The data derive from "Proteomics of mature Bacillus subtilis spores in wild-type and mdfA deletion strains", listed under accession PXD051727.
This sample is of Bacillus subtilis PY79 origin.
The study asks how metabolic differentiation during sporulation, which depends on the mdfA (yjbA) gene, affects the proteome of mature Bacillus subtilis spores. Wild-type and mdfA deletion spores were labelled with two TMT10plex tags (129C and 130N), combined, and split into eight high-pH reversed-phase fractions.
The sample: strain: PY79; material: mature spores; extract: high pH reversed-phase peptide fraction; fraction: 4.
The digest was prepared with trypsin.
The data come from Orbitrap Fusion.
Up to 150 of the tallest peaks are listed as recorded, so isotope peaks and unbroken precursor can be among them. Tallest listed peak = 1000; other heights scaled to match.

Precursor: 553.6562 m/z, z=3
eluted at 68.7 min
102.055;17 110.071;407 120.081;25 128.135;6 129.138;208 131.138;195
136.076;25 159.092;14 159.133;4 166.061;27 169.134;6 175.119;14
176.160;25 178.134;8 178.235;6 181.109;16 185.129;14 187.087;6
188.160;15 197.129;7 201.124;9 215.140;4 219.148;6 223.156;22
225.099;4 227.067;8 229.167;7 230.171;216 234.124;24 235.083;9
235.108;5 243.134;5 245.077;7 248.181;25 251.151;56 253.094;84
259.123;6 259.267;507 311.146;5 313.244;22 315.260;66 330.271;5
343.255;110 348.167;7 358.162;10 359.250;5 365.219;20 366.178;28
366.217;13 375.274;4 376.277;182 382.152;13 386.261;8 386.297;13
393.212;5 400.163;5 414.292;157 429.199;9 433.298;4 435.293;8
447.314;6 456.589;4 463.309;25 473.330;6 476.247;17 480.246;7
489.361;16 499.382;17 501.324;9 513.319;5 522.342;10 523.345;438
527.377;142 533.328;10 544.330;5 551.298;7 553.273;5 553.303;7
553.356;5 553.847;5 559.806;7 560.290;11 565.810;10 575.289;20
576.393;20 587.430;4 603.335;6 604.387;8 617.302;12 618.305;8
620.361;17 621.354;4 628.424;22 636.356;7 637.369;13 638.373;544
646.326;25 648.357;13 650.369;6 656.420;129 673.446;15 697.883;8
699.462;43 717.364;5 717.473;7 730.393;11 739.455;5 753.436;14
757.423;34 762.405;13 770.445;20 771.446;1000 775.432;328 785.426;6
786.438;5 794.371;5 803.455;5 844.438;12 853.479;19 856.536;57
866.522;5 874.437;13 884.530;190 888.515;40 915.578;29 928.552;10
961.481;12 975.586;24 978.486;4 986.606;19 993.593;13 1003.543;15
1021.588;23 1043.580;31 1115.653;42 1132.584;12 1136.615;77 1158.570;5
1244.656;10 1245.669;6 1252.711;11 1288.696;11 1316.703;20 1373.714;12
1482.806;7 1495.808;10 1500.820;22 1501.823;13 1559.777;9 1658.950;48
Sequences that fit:
- [+229.1629]-IALEDLHDFK[+229.1629]: 0.99
Calculated mass: 1657.9445 Da
Matched intensity: 75%
Backbone bonds with an ion: 9 of 9
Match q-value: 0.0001
Source protein: FMN reductase [NAD(P)H] (nfrA2, P94424)
Location: 88-97
Taxon: Bacillus subtilis
Measured neutral mass: 1657.947 Da
Assignments: 771.45 (b5) | 638.37 (y3) | 523.35 (y2) | 110.07 (Imm-H) | 775.43 (y4) | 230.17 (tag ion) | 129.14 (reporter) | 131.14 (reporter) | 884.53 (b6) | 376.28 (y1) | 414.29 (b2) | 527.38 (b3) | 656.42 (b4) | 343.26 (b1) | 253.09 (internal HD) | 1136.62 (b8) | 315.26 (a1) | 856.54 (a6) | 251.15 (internal LH) | 1658.95 (p) | 888.52 (y5) | 757.42 (y4-H2O) | 366.18 (internal DLH) | 120.08 (Imm-F) | 1021.59 (b7) | 628.42 (a4) | 223.16 (internal LH-CO) | 1316.70 (y9) | 102.06 (Imm-E) | 620.36 (y3-H2O) | 499.38 (a3) | 1003.54 (y6) | 185.13 (internal AL) | 753.44 (b5-H2O) | 386.30 (a2) | 993.59 (a7) | 1132.58 (y7) | 358.16 (internal LED) | 429.20 (internal ALED) | 227.07 (internal ED-H2O) | 245.08 (internal ED) | 559.81 (b8-H2O++) | 128.14 (reporter) | 243.13 (internal LE) | 400.16 (internal HDF) | 359.25 (y1-NH3) | 866.52 (b6-H2O) | 225.10 (internal HD-CO) | 215.14 (internal LE-CO)
Another precursor seems to contribute: [+229.1629]-SAGDIGNVIDLK[+229.1629]/3 at m/z 553.99, with 489.36 (y2) | 560.29 (b4) | 604.39 (y3) | 717.47 (y4) | 730.39 (b6) | 844.44 (b7)